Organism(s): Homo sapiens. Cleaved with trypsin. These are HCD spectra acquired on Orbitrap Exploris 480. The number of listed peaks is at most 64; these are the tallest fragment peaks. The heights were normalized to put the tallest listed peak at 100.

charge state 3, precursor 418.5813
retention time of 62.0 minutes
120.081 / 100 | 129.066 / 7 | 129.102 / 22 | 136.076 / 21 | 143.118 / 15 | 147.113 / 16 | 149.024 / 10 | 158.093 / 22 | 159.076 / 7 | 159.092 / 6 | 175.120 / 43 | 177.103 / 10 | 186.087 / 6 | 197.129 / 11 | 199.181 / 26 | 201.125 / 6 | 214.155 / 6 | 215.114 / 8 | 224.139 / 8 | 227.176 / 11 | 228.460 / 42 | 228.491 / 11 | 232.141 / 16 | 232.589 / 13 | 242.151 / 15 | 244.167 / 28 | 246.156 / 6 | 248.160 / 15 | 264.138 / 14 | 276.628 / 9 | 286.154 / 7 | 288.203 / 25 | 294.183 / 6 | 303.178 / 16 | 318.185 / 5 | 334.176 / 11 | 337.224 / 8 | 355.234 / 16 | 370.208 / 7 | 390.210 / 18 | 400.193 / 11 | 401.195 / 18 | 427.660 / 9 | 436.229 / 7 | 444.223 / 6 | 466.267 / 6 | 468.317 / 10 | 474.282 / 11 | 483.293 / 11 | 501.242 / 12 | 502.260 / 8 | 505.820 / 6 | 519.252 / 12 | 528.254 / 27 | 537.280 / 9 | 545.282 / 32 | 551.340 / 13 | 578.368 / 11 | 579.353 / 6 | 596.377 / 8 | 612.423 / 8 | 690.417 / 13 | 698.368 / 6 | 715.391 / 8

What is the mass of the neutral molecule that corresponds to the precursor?
1252.722 Da, which is the difference m/z − 1.00728 multiplied by 3.

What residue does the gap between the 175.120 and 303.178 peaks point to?
Observed difference: 128.058. Matching residue: glutamine (Q). Residue mass: 128.059.

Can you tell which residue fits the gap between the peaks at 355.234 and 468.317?
The match is leucine or isoleucine (L/I): gap 113.083, residue mass 113.084.

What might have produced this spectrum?
QLLLQLNQQR
Confidence: almost certain, 99%
Other contenders: none close

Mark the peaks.
- y(1)-NH3, 158.09
- y(1), 175.12
- a(2), 214.16
- b(2)-H2O, 224.14
- b(2), 242.15
- y(2)-NH3, 286.15
- y(2), 303.18
- b(3)-H2O, 337.22
- b(3), 355.23
- b(4), 468.32
- y(4)-NH3, 528.25
- y(4), 545.28
- b(5)-H2O, 578.37
- b(5)-NH3, 579.35
- b(5), 596.38

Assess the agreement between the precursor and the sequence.
Against the calculated m/z of 418.5823, the error is -2.5 ppm.

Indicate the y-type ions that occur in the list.
y1, y2 and y4.

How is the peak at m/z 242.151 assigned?
The peak at m/z 242.151 belongs to b(2), i.e. the first 2 residues (QL), charge 1+.